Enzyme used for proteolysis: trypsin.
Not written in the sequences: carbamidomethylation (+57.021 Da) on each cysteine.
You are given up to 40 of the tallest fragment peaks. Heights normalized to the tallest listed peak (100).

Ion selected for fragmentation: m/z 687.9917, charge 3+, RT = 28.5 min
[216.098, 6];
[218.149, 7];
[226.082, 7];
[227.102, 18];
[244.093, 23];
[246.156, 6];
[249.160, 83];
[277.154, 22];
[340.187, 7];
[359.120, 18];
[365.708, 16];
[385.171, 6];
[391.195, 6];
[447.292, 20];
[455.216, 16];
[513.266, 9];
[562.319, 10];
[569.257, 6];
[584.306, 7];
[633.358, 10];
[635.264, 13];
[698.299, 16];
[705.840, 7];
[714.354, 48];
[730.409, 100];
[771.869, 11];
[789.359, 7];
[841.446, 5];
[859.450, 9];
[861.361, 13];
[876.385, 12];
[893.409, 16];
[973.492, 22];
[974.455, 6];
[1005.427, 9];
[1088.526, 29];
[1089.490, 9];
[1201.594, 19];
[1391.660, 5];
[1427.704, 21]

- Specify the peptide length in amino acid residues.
  Residue count: 18.

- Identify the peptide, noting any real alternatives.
  YLNEDPELDNEPADTKAK - 99%

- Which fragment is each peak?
  216.098 (internal NE-CO); 218.149 (y2); 226.082 (internal NE-H2O); 227.102 (internal PE); 244.093 (internal NE); 249.160 (a2); 277.154 (b2); 340.187 (internal PEL); 359.120 (internal NED); 365.708 (y7 2+); 385.171 (internal PADT); 391.195 (b3); 447.292 (y4); 455.216 (internal DPEL); 513.266 (internal PADTK); 562.319 (y5); 569.257 (internal PELDN); 584.306 (internal PADTKA); 633.358 (y6); 635.264 (b5); 698.299 (internal PELDNE); 705.840 (y13-NH3 2+); 714.354 (y13 2+); 730.409 (y7); 771.869 (y14 2+); 841.446 (y8-H2O); 859.450 (y8); 861.361 (b7); 893.409 (y16 2+); 973.492 (y9); 974.455 (b8); 1088.526 (y10); 1201.594 (y11); 1427.704 (y13)

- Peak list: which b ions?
  b2, b3, b5, b7 and b8.

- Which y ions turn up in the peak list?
  y2, y4, y5, y6, y7, y8, y9, y10, y11, y13, y14 and y16.

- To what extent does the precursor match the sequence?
  Error in ppm: -0.3 (calculated m/z 687.9919).